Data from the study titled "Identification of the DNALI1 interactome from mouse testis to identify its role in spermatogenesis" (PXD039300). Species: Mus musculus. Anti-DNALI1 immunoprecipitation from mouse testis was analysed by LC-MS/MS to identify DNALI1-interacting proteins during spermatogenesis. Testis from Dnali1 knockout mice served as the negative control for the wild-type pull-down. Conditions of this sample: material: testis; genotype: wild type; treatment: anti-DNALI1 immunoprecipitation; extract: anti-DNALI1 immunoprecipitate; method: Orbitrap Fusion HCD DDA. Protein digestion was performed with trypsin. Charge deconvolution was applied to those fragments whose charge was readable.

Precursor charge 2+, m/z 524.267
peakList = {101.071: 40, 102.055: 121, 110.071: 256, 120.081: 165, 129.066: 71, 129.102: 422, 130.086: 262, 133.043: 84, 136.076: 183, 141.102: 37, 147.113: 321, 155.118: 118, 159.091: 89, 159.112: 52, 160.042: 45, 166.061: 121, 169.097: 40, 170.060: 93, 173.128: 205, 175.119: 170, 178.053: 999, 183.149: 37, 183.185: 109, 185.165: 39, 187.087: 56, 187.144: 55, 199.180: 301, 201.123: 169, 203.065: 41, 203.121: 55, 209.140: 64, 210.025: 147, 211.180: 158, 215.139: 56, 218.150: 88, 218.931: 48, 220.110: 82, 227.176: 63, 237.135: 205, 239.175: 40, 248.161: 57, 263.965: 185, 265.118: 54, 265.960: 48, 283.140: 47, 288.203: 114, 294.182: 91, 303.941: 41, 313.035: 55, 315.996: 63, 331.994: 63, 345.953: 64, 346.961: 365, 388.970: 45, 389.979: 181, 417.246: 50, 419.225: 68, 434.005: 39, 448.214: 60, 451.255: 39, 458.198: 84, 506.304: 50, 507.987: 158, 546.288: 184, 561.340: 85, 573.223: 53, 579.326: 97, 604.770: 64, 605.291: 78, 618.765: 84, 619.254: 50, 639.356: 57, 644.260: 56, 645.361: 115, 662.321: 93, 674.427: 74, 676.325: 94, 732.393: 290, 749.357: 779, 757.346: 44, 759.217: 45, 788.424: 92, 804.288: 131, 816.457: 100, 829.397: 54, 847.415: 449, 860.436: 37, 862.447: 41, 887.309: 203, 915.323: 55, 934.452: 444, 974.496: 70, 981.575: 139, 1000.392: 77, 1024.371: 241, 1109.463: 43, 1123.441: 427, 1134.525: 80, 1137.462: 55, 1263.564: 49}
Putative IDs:
* LSDSVEELR, 0.99
Chemical formula: C43H74N12O18
Monoisotopic mass: 1046.5244 Da
Backbone bonds with an ion: 8 of 8
Source protein: Isoform 2 of Mitochondrial import receptor subunit TOM34 (Tomm34, Q9CYG7-2)
Species: Mus musculus
Observed mass: 1046.519 Da
Residues whose order the peaks leave open: none
Fragment matches: 102.055 immonium E | 173.128 a2 | 175.119 y1 | 201.123 b2 | 288.203 y2 | 417.246 y3 | 546.288 y4 | 645.361 y5 | 732.393 y6 | 829.397 y7-H2O | 847.415 y7 | 934.452 y8